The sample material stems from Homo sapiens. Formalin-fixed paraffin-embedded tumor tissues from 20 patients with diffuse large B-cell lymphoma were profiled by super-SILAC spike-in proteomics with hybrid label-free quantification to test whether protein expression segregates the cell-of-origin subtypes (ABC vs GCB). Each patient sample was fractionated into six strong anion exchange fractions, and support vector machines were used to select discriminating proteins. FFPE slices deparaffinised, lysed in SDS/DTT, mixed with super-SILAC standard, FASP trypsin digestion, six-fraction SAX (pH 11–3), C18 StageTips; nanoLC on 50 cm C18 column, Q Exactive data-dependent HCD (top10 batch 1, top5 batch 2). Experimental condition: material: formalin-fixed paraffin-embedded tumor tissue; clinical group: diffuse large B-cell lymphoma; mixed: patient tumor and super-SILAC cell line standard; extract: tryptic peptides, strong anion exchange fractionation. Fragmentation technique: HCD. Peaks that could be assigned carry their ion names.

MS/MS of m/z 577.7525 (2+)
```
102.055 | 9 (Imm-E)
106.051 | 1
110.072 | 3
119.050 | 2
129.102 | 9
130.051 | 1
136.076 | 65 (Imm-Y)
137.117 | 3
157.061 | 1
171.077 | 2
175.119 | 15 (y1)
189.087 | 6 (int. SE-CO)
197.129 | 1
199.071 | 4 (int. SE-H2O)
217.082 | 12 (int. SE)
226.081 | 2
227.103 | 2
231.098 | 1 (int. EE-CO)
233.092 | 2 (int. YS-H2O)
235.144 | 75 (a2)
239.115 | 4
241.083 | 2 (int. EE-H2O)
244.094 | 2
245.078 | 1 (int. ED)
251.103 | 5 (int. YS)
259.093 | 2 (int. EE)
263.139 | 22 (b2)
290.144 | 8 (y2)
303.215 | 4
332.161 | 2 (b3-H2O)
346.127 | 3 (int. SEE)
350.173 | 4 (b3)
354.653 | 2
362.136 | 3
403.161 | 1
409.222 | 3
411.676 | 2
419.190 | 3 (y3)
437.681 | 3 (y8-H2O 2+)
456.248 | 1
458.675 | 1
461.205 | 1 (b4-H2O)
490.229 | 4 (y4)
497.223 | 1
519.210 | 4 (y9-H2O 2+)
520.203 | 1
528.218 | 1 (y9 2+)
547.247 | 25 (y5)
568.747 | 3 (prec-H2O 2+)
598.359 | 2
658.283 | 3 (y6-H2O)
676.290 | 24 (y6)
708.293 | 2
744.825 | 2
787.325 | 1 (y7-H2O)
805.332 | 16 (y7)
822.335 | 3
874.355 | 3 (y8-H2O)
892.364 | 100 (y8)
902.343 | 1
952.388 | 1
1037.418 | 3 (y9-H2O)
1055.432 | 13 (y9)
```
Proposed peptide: VYSEEGAEDR [very high, 99%]
Molecular formula: C47H71N13O21 | Explained intensity: 87% | Measured neutral mass: 1153.490 Da